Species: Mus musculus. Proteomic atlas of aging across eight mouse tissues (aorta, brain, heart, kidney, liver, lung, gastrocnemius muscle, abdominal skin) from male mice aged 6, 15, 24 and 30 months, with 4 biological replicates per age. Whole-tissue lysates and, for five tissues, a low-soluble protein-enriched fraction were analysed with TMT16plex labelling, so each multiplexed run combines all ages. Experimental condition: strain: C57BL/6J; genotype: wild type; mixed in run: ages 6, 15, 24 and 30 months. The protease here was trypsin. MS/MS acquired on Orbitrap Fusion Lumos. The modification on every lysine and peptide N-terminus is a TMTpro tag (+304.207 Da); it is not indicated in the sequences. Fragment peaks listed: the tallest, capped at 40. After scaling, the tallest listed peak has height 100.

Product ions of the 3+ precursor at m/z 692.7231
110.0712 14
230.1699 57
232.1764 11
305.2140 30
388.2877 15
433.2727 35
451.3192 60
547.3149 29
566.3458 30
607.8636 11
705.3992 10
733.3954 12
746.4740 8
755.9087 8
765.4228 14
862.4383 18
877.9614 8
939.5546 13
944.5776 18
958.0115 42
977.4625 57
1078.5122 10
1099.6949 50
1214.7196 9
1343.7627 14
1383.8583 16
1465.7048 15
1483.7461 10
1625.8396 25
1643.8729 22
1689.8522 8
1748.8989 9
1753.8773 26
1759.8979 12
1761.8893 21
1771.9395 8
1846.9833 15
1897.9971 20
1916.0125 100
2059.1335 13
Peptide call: QNWEDTKDK, probability 99%
Chemical formula: C73[13C]21H149N17[15N]6O28
Calculated mass: 2075.1469 Da
Explained intensity: 49%
Cleavages seen: 8 of 8
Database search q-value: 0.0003
Order not shown by the fragments: none
Marked peaks:
whole tag: 305.2140
b1: 433.2727
y1: 451.3192
b2: 547.3149
y2: 566.3458
y5(2+): 607.8636
a3: 705.3992
b3: 733.3954
b7(2+): 755.9087
y7(2+): 765.4228
b4: 862.4383
b5: 977.4625
b6: 1078.5122
y4: 1099.6949
y5: 1214.7196
y6: 1343.7627
b8: 1625.8396
y8: 1643.8729